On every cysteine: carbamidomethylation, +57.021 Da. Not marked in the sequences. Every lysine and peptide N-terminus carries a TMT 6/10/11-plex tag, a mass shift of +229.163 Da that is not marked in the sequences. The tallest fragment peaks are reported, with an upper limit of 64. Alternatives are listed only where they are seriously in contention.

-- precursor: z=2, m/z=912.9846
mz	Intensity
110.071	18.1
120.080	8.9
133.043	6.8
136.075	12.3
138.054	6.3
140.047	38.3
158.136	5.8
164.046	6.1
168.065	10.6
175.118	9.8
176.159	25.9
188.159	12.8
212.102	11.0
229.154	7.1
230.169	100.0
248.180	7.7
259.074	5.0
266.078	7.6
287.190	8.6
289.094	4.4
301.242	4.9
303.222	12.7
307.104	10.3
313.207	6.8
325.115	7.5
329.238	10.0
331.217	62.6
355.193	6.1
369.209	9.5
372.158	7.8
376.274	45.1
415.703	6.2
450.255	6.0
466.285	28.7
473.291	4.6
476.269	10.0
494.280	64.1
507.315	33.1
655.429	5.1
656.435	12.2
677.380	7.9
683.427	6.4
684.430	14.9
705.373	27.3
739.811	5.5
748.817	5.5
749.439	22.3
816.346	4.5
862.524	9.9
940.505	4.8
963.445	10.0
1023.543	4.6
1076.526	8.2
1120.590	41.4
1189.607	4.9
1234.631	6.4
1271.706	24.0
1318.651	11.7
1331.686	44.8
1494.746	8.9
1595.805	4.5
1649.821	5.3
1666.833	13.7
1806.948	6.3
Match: not identified
Observed mass: 1823.955 Da

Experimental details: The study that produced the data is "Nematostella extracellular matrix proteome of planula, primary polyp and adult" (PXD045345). Biological source: Nematostella vectensis. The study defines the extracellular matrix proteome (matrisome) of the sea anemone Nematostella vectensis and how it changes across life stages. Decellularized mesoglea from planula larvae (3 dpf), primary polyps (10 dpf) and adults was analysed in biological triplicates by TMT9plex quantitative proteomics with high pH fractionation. Experimental condition: material: decellularized mesoglea (extracellular matrix). The digest was prepared with trypsin. Recorded on Q Exactive.